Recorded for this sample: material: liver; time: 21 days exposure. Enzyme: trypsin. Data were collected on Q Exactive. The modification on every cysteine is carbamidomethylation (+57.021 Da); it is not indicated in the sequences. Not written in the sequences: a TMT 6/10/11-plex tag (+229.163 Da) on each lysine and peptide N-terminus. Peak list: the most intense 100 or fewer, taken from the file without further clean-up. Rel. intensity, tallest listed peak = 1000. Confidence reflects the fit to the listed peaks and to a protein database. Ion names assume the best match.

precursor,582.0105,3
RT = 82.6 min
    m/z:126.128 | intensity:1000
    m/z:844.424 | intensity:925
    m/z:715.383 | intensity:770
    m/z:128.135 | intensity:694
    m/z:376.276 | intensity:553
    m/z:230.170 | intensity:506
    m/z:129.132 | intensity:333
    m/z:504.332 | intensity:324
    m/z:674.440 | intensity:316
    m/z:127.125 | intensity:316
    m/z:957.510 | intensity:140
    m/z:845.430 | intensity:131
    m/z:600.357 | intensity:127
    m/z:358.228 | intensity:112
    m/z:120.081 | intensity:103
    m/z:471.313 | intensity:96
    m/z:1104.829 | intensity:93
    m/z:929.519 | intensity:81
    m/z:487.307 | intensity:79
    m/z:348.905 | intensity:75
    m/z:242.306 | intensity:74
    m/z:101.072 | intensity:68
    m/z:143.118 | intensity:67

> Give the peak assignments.
m/z 376.276: y(1)
m/z 504.332: y(2)
m/z 674.440: y(4)
m/z 358.228: b(1)
m/z 471.313: b(2)
m/z 600.357: b(3)
m/z 715.383: b(4)
m/z 844.424: b(5)
m/z 957.510: b(6)
m/z 487.307: y(2)-NH3
m/z 929.519: a(6)
m/z 101.072: imm. Q
m/z 230.170: tag ion
m/z 126.128: tag reporter
m/z 127.125: tag reporter
m/z 128.135: tag reporter
m/z 129.132: tag reporter
m/z 845.430: b(5) 13C

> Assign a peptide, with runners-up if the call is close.
QLEDELLGLQK
Match probability: 99%

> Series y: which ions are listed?
y1, y2 and y4.

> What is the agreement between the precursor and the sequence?
Calc. m/z 582.0134, error -5.0 ppm.

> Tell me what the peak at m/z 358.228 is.
At m/z 358.228: b(1), corresponding to the first residue (Q), charge 1+.